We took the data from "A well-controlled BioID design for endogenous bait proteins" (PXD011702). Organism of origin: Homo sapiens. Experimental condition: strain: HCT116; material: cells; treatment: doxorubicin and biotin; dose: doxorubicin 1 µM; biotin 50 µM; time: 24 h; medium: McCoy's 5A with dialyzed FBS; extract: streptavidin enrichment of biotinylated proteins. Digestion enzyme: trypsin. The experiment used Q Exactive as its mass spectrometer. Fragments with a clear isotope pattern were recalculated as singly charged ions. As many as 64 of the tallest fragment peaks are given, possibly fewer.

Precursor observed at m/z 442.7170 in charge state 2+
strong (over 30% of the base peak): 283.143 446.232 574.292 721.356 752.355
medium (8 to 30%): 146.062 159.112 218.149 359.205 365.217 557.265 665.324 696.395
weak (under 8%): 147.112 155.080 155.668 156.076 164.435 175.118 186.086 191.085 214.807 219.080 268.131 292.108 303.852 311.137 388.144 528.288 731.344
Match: YFQSPSR (firm)
PTMs: none
Formula: C40H57N11O12
Share of listed intensity explained: 56%
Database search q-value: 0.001
From protein: Serine/arginine-rich splicing factor 7 (SRSF7, Q16629)
Location: 189-195
Taxon: Homo sapiens
Precursor neutral mass: 883.419 Da
Order not fixed by the main ion series: P5-S6
Assignments: 175.118 [y1]; 359.205 [y3]; 446.232 [y4]; 574.292 [y5]; 721.356 [y6]; 311.137 [b2]; 557.265 [y5-NH3]; 283.143 [a2]